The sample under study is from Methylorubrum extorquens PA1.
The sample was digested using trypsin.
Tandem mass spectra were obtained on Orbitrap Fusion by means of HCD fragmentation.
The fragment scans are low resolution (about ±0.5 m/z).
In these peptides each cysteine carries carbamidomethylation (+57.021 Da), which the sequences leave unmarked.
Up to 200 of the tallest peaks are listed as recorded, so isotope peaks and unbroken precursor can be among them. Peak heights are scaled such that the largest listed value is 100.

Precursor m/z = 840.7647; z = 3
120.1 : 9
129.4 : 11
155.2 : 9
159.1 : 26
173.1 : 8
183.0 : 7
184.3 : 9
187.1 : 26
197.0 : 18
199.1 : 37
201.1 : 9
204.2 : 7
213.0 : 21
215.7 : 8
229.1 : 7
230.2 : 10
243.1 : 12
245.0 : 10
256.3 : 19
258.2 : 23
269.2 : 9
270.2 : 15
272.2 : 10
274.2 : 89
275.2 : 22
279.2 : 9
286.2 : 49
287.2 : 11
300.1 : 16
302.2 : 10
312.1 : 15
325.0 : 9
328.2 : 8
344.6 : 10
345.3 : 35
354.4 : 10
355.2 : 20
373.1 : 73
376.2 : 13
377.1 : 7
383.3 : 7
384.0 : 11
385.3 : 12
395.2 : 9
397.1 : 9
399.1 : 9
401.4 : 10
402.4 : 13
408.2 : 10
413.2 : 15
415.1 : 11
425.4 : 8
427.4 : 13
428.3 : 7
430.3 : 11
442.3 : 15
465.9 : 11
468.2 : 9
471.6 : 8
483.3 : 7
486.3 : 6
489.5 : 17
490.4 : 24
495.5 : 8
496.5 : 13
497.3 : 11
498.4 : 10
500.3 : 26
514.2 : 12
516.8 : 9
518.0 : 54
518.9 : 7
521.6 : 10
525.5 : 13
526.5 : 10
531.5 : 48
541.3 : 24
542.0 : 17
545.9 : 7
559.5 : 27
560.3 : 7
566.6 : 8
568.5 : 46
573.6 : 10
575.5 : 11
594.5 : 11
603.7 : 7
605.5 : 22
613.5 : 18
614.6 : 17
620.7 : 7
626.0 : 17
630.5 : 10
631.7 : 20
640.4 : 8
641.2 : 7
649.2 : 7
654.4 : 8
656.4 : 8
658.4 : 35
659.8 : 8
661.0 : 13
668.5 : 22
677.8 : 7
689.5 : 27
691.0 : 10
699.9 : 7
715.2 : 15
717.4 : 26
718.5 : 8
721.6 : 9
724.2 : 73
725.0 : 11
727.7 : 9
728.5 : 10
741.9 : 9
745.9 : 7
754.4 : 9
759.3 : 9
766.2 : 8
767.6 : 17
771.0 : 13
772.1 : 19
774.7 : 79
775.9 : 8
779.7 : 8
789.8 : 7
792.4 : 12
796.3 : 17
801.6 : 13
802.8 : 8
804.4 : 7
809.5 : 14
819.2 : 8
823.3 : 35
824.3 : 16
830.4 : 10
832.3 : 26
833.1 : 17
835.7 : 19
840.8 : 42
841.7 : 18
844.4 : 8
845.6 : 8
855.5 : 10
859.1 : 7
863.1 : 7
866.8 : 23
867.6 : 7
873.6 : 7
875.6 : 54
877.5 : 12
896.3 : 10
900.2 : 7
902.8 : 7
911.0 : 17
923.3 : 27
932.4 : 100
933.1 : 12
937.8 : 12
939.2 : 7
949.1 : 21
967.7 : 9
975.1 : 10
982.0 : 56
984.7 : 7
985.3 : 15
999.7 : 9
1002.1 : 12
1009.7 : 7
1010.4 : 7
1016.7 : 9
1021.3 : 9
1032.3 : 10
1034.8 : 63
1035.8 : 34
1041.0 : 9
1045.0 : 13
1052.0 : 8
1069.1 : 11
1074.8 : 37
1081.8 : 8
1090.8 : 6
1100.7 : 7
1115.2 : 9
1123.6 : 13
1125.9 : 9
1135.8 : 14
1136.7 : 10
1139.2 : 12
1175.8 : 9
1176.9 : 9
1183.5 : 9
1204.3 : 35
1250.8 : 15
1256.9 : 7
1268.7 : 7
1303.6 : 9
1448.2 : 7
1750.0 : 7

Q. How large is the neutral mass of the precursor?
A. 2519.272 Da, i.e. (m/z − 1.00728) × 3.

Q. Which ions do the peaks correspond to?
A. 215.7: y4^2, 272.2: y2, 274.2: b3, 373.1: b4, 430.3: y4, 518.0: y10^2, 531.5: y5, 559.5: b5, 560.3: b5 13C, 568.5: y11^2, 626.0: y12^2, 640.4: b6-18, 658.4: b6, 668.5: y6, 724.2: y14^2, 767.6: y7, 774.7: y15^2, 832.3: y16^2, 875.6: y17^2, 877.5: b17^2, 932.4: y18^2, 937.8: y9, 982.0: y19^2, 1034.8: y10, 1035.8: y10 13C, 1074.8: y20^2, 1135.8: y11, 1136.7: y11 13C, 1250.8: y12, 1750.0: y17

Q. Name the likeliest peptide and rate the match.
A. SADVWVLSDTPVDTPGLVHTSAPR
Chance of being right: 99%

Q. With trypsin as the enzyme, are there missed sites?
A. None present.

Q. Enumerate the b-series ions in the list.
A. b3, b4, b5, b6 and b17.

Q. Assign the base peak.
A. The m/z 932.4 peak is y18^2, meaning the last 18 residues (LSDTPVDTPGLVHTSAPR), charge 2+.